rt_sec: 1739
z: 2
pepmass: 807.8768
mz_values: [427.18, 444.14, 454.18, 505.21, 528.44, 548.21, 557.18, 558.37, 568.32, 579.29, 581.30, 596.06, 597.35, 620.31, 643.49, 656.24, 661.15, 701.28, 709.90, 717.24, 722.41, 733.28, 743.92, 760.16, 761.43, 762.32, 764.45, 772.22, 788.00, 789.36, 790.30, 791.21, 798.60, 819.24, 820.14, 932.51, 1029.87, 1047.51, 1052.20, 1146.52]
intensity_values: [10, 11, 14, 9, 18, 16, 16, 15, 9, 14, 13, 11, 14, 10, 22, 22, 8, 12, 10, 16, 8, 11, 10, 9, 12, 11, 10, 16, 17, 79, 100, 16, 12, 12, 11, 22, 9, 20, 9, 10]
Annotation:
m/z 528.44: y4
m/z 656.24: y5 +Q
m/z 819.24: y6 +Y
m/z 932.51: y7 +L
m/z 1047.51: y8 +D
m/z 1146.52: y9 +V
m/z 568.32: b5
Candidates, best first:
1. NPEQVDLYQFM[Dioxidation]AK (very weak, 35%)
2. something else (moderate, 65%)

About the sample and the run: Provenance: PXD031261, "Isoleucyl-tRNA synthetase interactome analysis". The biological material was derived from Homo sapiens. Recorded for this sample: strain: HEK293T; material: cells; extract: anti-Flag affinity purification eluate, in-gel tryptic digest. The proteins underwent trypsin digestion. MS2 spectra: CID, acquired on Orbitrap Fusion Lumos. Fragment tolerance: 0.5 m/z.